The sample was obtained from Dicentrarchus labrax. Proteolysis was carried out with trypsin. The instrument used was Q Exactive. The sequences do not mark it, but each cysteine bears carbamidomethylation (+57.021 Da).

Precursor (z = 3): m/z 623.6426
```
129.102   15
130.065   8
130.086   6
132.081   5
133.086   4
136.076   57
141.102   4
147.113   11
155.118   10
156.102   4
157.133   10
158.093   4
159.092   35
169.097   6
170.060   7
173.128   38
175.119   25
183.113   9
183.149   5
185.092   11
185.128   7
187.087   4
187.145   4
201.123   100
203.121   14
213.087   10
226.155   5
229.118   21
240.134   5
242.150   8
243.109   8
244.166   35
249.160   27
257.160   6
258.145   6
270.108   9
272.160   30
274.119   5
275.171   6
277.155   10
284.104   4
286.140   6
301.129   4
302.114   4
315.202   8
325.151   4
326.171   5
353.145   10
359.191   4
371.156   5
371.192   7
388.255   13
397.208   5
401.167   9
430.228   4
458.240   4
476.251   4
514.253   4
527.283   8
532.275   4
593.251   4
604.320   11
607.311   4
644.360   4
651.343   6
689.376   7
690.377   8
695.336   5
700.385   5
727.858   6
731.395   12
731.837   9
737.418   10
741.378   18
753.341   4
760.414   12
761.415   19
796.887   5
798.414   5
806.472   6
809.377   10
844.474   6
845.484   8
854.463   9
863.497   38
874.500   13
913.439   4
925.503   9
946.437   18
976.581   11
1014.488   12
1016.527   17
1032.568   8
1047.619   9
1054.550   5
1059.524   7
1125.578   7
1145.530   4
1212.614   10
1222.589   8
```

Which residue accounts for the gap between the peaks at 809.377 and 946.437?
It works out to 137.060, which fits histidine (H) (residue mass 137.059).

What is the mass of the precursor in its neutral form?
That works out to 1867.906 Da: (m/z − 1.00728) × 3.

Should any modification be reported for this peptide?
Modifications to report: none.

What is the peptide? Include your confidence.
YLIQEYLHNYEVER (0.99)

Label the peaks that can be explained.
136.08 imm(Y), 158.09 y1-NH3, 175.12 y1, 249.16 a2, 277.16 b2, 532.28 y4, 695.34 y5, 731.84 y11-NH3^2+, 796.89 y12^2+, 809.38 y6, 946.44 y7, 1059.52 y8, 1222.59 y9

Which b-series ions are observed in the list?
b2.

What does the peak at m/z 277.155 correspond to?
m/z 277.155 is b2: the first 2 residues (YL), charge 1+.

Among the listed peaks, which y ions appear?
y1, y4, y5, y6, y7, y8, y9 and y12.

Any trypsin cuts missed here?
Zero.